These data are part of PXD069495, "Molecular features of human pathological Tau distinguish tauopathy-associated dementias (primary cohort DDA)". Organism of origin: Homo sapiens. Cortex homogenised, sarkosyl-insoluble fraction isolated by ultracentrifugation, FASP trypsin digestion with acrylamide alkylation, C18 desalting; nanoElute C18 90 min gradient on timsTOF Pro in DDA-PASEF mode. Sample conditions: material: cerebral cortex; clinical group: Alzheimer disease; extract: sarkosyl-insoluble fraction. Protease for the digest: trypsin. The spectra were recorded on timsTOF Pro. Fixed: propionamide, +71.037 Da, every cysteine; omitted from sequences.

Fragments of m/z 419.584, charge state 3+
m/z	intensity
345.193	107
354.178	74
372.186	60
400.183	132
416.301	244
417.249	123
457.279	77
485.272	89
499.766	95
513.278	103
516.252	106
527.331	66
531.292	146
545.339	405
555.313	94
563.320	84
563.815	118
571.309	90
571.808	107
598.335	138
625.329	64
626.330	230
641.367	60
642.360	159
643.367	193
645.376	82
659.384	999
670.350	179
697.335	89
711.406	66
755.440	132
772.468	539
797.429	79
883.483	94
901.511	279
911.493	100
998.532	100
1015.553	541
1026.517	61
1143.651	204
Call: LKNELNELRK 99%
Modifications: none
Calculated mass: 1255.7248 Da
Matched intensity: 65%
Protein: Unconventional myosin-Va (MYO5A, Q9Y4I1)
Position in protein: 1218-1227
Neutral mass: 1255.730 Da
Fragment ions: 416.301: y3; 545.339: y4; 659.384: y5; 772.468: y6; 901.511: y7; 1015.553: y8; 1143.651: y9; 485.272: b4; 527.331: y4-H2O; 642.360: y5-NH3; 755.440: y6-NH3; 998.532: y8-NH3; 499.766: y8-NH3++; 563.320: y9-H2O++; 563.815: y9-NH3++; 457.279: a4; 354.178: KNE-H2O internal; 372.186: KNE internal; 513.278: NELR internal